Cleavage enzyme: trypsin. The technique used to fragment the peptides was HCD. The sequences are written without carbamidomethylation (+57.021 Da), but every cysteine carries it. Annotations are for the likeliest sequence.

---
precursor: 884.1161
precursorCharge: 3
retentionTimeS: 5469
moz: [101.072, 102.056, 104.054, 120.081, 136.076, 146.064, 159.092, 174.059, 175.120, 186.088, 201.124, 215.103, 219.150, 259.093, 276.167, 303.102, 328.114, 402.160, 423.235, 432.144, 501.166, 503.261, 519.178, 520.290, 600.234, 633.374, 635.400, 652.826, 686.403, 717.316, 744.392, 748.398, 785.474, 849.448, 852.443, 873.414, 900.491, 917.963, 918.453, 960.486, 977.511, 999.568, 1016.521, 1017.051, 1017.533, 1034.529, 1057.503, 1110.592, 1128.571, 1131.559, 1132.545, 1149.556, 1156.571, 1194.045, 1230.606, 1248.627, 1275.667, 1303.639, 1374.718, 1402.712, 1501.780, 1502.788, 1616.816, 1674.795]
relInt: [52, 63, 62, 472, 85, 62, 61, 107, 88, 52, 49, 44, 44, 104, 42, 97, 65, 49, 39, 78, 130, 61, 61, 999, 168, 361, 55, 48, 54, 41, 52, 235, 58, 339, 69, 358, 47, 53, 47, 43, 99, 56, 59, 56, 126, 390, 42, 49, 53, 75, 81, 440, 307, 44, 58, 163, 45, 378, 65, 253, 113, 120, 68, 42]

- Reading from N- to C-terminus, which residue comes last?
  It is arginine (R).

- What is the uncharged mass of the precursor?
  Multiplying (m/z − 1.00728) by 3 gives a neutral mass of 2649.326 Da.

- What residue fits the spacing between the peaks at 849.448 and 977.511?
  Subtraction gives 128.063, which matches the residue mass of glutamine (Q) (128.059).

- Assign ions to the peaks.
  y4 520.290
imm F 120.081
y10 1149.556
y9 1034.529
b11 1303.639
y5 633.374
b7 873.414
y7 849.448
b10 1156.571
b12 1402.712
y6 748.398
b5-H2O 600.234
y11 1248.627
b4-H2O 501.166
b13 13C 1502.788
b13 1501.780
b1 174.059
internal EE 259.093
y8 977.511
b2 303.102
y1 175.120
b3 432.144
b14 1616.816
a12 1374.718
imm E 102.056
a1 146.064
imm M 104.054
y4-NH3 503.261
b4 519.178
y9-H2O 1016.521
y11-H2O 1230.606
y18^2+ 1017.051
a10 1128.571
imm Q 101.072
internal GQ 186.088
internal DGQT 402.160
internal VD 215.103
y8-NH3 960.486
b9 1057.503
y2 276.167
b6 717.316
y3 423.235

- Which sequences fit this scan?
  (+42.01)-MEESVVRPSVFVVDGQTDIPFTR (confidence 99%)

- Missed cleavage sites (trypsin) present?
  There are none.

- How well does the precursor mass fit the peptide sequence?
  Theoretical m/z 884.1109; mass error +5.9 ppm.

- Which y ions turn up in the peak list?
  y1, y2, y3, y4, y5, y6, y7, y8, y9, y10, y11 and y18.